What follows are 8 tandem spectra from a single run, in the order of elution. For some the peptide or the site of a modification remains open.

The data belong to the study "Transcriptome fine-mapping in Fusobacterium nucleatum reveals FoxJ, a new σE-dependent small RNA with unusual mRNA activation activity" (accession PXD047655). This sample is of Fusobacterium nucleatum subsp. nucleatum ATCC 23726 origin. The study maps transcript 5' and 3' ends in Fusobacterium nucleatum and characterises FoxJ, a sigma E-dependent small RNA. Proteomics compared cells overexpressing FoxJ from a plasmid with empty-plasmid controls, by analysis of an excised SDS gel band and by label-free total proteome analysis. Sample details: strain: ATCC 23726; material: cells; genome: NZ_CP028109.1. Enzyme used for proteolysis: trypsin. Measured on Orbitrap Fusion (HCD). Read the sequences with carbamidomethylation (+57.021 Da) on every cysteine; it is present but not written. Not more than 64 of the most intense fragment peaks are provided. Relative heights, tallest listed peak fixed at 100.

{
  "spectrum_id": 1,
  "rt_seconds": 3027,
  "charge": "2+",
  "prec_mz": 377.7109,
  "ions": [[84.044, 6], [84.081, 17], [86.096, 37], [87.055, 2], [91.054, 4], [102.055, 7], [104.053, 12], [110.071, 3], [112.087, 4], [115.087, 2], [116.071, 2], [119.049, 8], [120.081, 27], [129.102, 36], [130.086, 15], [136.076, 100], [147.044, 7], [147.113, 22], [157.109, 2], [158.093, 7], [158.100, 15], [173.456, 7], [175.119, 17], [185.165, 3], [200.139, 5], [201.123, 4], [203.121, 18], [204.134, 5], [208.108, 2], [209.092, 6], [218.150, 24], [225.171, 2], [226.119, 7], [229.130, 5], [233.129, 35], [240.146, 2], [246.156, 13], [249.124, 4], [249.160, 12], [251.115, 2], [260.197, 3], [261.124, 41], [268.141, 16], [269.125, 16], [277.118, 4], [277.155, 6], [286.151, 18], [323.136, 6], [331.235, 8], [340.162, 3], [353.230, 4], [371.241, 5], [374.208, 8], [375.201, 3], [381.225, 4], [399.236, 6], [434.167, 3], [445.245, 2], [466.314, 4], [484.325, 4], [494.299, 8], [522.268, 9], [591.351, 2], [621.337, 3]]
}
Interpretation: unassigned

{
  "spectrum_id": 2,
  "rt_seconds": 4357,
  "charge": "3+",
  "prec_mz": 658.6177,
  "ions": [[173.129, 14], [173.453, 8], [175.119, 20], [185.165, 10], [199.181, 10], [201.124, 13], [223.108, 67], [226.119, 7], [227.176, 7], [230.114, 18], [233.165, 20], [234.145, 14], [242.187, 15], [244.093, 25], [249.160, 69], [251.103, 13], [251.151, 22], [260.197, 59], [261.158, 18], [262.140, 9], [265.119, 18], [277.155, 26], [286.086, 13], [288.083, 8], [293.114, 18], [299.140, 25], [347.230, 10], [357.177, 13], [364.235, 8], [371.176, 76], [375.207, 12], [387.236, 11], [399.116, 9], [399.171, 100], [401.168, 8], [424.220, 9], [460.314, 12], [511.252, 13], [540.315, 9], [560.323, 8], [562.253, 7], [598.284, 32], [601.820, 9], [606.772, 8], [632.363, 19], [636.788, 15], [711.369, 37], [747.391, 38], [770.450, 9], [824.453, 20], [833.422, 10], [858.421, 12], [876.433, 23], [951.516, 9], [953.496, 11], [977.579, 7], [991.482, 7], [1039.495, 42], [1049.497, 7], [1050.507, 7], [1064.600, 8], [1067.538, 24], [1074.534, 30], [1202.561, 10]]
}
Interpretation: none found

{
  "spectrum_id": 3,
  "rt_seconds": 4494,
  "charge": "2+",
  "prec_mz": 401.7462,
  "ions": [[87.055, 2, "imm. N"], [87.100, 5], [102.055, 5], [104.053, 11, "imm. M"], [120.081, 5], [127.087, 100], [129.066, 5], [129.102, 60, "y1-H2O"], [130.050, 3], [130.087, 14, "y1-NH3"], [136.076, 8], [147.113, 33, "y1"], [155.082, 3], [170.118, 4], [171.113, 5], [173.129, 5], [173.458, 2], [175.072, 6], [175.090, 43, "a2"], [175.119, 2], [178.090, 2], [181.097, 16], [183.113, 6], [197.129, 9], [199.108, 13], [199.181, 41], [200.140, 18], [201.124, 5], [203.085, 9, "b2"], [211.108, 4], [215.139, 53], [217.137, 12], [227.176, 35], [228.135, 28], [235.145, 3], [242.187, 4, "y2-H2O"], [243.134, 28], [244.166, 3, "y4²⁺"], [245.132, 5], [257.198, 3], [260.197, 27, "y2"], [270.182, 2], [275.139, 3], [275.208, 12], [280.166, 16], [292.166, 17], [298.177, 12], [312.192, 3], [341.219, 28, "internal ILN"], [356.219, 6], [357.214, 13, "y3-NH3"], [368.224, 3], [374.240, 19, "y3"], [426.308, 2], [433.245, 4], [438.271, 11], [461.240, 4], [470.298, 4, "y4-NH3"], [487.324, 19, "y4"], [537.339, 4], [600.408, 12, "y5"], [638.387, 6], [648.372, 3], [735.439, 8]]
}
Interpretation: AMILNLK
Confidence in the match: fairly high, 90%
Alternative assignments: none in contention
Monoisotopic mass: 801.4782 Da; Intensity explained: 35%; From protein: TPM domain-containing protein (HMPREF0397_0656, D5RBS1); Species: Fusobacterium nucleatum

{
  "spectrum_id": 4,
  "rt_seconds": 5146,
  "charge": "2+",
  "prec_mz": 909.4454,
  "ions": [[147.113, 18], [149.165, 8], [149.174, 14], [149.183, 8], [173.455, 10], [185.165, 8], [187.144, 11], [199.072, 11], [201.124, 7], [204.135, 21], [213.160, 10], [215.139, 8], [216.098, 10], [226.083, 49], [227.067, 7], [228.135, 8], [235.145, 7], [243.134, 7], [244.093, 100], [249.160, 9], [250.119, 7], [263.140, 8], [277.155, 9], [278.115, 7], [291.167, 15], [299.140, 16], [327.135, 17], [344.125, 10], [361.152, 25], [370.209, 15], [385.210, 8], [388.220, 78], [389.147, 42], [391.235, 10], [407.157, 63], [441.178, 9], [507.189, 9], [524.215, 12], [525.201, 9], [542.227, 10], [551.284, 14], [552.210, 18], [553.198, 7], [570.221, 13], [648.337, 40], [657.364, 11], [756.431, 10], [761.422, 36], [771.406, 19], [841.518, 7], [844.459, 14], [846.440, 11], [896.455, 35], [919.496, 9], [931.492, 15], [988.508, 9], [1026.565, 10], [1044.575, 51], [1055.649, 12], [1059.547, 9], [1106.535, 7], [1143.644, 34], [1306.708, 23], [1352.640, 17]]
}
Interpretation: none found

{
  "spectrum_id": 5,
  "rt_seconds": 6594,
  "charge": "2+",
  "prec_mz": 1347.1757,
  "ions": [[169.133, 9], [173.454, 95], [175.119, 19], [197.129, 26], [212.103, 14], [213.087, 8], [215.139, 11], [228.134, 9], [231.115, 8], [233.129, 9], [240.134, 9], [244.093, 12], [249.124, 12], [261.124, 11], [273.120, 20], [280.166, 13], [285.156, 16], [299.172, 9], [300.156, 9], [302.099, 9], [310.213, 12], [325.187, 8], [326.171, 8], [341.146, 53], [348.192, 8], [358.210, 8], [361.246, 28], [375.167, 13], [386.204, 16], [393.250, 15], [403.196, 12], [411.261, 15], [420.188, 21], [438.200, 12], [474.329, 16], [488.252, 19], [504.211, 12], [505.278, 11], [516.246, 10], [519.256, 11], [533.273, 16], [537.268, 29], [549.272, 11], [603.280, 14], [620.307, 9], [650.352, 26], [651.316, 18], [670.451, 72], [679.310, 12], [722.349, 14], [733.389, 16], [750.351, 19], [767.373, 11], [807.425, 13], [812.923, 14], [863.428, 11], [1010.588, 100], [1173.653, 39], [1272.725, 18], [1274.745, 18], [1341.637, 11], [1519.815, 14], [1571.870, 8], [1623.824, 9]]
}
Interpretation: unknown

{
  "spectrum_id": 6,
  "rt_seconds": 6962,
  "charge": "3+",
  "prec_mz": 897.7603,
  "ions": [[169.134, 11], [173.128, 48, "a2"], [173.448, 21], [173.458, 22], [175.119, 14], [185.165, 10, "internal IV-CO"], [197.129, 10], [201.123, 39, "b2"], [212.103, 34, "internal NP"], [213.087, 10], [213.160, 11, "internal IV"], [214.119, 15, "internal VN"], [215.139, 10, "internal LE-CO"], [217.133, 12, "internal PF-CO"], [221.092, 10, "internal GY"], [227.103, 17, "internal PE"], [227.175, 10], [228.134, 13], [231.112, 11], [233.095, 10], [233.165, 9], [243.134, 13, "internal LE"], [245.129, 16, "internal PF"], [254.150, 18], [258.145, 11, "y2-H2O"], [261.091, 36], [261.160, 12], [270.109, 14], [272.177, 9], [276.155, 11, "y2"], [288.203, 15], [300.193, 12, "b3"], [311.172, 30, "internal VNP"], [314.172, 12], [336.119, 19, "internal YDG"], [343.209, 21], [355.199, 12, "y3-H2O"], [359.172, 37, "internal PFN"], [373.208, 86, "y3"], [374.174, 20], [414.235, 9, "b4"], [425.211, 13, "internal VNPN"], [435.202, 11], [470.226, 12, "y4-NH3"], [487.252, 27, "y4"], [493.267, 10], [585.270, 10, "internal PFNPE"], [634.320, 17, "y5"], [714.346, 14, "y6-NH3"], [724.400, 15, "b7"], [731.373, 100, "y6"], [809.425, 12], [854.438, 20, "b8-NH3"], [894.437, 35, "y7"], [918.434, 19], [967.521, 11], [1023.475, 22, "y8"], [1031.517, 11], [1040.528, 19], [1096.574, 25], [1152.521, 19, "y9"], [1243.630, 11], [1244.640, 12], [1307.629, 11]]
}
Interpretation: SIVNPNVFGYYDGLEEYPFNPEK
Confidence in the match: high, 99%
Alternative assignments: none in contention
Monoisotopic mass: 2690.2540 Da; Intensity explained: 63%; From protein: ABC transporter, substrate-binding protein, family 5 (HMPREF0397_0075, D5RA40); Species: Fusobacterium nucleatum

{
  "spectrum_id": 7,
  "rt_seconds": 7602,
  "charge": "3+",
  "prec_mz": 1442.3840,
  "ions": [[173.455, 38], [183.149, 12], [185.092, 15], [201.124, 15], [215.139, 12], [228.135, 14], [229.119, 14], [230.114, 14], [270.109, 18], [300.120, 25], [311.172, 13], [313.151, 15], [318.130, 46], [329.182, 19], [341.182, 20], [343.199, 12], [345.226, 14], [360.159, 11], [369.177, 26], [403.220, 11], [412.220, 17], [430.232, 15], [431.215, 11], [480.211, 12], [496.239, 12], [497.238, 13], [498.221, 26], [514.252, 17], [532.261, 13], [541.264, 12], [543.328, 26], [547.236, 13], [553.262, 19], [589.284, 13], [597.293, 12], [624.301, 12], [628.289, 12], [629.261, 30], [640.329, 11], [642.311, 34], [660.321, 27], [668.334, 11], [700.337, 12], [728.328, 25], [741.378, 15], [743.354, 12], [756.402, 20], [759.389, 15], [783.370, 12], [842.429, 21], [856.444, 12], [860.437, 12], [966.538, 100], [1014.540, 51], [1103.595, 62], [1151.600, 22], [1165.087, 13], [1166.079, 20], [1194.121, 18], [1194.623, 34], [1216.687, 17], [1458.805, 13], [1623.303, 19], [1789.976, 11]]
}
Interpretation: unknown

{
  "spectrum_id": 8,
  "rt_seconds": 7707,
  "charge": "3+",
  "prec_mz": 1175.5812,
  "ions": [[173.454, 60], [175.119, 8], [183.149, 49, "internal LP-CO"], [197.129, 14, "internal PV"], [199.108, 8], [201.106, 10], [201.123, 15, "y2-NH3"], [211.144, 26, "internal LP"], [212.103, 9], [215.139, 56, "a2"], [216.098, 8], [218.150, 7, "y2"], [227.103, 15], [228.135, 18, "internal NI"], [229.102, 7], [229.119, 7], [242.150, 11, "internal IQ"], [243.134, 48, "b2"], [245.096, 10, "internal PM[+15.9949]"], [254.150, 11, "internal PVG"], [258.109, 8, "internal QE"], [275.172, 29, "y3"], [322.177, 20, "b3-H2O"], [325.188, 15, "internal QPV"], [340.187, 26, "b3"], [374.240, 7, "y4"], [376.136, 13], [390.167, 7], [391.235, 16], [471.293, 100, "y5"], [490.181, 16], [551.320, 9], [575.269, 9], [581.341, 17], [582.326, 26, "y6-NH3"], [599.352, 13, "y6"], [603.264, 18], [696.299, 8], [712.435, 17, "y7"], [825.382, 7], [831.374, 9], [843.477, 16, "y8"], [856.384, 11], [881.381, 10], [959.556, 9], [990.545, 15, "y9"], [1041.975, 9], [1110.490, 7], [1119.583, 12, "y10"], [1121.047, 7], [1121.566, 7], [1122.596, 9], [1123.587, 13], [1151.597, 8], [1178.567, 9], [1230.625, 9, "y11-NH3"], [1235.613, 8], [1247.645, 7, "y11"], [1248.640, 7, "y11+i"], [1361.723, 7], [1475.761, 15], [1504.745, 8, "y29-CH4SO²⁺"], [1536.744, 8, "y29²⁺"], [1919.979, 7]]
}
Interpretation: ELPLPM[+15.9949]M[+15.9949]NILNGGAHADSAVDVQEFMIQPVGAK
Confidence in the match: fairly high, 90%
Alternative assignments: none in contention
Monoisotopic mass: 3523.7149 Da; Intensity explained: 60%; From protein: Enolase (eno, A0A2N6TFH0); Species: Fusobacterium nucleatum